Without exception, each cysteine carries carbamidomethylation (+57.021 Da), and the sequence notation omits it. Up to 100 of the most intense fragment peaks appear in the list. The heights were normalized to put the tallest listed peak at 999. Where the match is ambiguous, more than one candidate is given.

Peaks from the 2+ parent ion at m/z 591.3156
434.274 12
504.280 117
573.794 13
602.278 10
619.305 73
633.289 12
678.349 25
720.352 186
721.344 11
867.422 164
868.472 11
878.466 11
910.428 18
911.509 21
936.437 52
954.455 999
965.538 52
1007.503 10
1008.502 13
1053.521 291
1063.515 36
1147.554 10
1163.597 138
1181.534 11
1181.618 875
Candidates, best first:
1. KVSFTDTVER 99%
Molecular formula: C51H84N14O18 | Mass error: +6.6 ppm | Bonds covered: 8 of 9 | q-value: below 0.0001 | Order taken from the database: T7-V8
Peak labels:
y4 504.28
y5 619.31
y6 720.35
y7 867.42
y8 954.46
y9 1053.52
b6 678.35
b8 878.47
b9 1007.50
y5-17 602.28
y8-18 936.44
prec 1181.62
b9 13C 1008.50

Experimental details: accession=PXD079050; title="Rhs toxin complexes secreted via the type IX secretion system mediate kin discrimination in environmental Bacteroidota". Material from Chryseobacterium nematophagum was analysed. Sample conditions: material: culture supernatant (secreted proteins); time: overnight culture; extract: TCA precipitation. Enzyme used for proteolysis: trypsin. The spectra were recorded on timsTOF HT.